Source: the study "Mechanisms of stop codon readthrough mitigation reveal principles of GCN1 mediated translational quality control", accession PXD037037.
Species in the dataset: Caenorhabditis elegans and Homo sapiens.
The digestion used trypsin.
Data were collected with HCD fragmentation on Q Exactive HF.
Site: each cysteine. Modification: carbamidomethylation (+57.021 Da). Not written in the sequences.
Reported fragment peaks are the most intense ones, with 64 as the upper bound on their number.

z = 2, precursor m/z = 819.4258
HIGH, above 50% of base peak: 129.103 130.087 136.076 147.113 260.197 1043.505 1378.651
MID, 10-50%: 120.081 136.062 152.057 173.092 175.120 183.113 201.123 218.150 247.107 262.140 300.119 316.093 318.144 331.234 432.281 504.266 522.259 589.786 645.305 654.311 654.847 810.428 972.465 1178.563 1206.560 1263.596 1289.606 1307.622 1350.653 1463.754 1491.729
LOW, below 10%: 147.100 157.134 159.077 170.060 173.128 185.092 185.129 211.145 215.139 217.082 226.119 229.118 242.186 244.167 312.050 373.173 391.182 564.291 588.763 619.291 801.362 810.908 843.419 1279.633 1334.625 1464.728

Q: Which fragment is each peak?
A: 129.10 y(1)-18, 130.09 y(1)-17, 136.08 imm. Y, 147.11 y(1), 157.13 int. AL-28, 173.09 int. TA, 173.13 a(2), 183.11 b(2)-18, 185.13 int. AL, 201.12 b(2), 217.08 int. SE, 242.19 y(2)-18, 260.20 y(2), 331.23 y(3), 432.28 y(4), 522.26 b(9)^2, 589.79 y(10)-17^2, 645.31 b(11)-18^2, 654.31 b(11)^2, 654.85 y(11)^2, 810.43 prec-18^2, 810.91 prec-17^2, 843.42 b(7), 972.47 b(8), 1043.51 b(9), 1178.56 y(10)-17, 1206.56 b(10), 1289.61 b(11)-18, 1307.62 b(11), 1350.65 a(12), 1378.65 b(12), 1491.73 b(13)

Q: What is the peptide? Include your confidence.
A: LSELRDEEAYTALK
Certainty: secure

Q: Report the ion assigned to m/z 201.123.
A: The m/z 201.123 peak is b(2), meaning the first 2 residues (LS), charge 1+.

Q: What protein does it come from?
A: DNA polymerase V (CELE_K04C2.2, Q21210, Caenorhabditis elegans), residues 334 to 347.